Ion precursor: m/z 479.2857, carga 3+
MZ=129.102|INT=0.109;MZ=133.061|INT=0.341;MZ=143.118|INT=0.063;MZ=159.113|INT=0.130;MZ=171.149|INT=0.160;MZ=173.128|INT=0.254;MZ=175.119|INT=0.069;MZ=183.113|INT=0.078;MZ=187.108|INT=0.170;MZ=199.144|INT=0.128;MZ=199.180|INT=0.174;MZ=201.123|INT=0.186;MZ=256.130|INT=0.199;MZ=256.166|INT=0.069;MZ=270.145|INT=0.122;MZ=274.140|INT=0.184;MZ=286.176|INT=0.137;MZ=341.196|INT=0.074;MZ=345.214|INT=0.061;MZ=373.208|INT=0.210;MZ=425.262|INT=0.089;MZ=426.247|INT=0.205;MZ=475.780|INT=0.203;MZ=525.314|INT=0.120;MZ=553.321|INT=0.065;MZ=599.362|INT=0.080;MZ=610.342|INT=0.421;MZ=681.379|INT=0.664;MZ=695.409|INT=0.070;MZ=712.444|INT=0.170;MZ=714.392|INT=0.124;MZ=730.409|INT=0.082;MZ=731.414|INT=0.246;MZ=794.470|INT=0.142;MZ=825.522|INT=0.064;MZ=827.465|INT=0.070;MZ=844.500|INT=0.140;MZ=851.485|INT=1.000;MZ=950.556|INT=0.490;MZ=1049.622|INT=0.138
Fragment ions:
ion	m/z
y_1+ +R	175.12
y_3+ +HI	425.26
y_4+ +Q	553.32
y_5+ +G	610.34
y_6+ +A	681.38
y_6++	341.20
y_7+ +I	794.47
y_8+ +G	851.49
y_8++	426.25
y_9+ +V	950.56
y_9++	475.78
y_10+ +V	1049.62
y_10++	525.31
b_2+ +IS	201.12
b_2-H2O+	183.11
b_3-H2O+	270.15
a_2+	173.13
int. SV-CO	159.11
int. VV-CO	171.15
int. SV	187.11
int. VV	199.14
int. SSV-H2O	256.13
int. VVG	256.17
int. SSV	274.14
int. SVV	286.18
int. SSVV	373.21
Possible sequences:
  ISSVVVGIAGQHIR - confident
Modified residues: none; Molecular formula: C63H110N20O18; Theoretical neutral mass: 1434.8307 Da; Precursor mass error: +3.2 ppm; Explained intensity: 76%; Bonds covered: 10 of 13; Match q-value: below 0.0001; Protein: Cell division protein FtsA (ftsA, F0RDT6); Protein positions: 73-86; Neutral mass: 1434.835 Da

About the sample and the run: Species in the dataset: Cellulophaga lytica and Pseudosulfitobacter pseudonitzschiae. Cells harvested from RMAR agar plates, lysed in SDS/DTT buffer by sonication, digested using protein aggregation capture on microparticles; nano-LC (nLC1000) Orbitrap Exploris 480 data-dependent MS/MS, label-free quantification with MaxQuant. Recorded for this sample: material: cells from agar colonies; medium: RMAR agar (1.2% agar). The digestion used trypsin. Acquisition details: instrument Orbitrap Exploris 480, fragmentation HCD.